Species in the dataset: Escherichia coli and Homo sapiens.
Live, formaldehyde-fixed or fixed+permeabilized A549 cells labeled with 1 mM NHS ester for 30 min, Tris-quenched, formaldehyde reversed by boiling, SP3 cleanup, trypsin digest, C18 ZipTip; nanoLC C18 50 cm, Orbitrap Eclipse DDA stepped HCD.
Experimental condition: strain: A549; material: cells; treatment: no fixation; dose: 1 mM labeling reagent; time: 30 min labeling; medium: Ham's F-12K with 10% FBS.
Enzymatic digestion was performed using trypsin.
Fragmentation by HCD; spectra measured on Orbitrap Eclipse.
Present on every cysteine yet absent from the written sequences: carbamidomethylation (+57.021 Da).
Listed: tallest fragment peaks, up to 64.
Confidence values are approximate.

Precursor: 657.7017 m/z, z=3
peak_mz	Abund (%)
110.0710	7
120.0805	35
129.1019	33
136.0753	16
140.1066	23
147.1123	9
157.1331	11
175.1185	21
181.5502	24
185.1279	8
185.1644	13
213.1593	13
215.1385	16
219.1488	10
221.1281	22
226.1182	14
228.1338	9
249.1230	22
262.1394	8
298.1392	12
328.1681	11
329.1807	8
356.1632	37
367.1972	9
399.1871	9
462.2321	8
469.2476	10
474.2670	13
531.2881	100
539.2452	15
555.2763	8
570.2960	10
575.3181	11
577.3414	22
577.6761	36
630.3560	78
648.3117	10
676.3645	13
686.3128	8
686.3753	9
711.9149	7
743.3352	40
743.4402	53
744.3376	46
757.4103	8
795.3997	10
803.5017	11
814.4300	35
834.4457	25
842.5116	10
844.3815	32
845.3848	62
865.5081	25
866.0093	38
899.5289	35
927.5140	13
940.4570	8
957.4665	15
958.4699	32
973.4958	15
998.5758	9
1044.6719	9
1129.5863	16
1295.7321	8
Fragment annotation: y1 (175.1185), y3 (474.2670), y4 (531.2881), y5 (630.3560), y6 (743.4402), y7 (842.5116), y8 (899.5289), y12 (1295.7321), b2 (249.1230), b4 (462.2321), b5 (575.3181), b6 (676.3645), b9 (973.4958), b11 (1129.5863), a2 (221.1281), internal PAE (298.1392), internal NIT (329.1807), internal TPAE (399.1871), imm(F) (120.0805)
Top hit: TFVNITPAEVGVLVGK(+56.03)DR, probability 0.90
Calculated monoisotopic mass: 1970.0837 Da
Error: -0.2 ppm
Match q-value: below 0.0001
Protein match: Profilin-1 (PFN1, P07737)
Position in protein: 39-56
Precursor neutral mass: 1970.083 Da
Residues the ladder does not order: T1-F2, V3-N4, P7-E9, K16-D17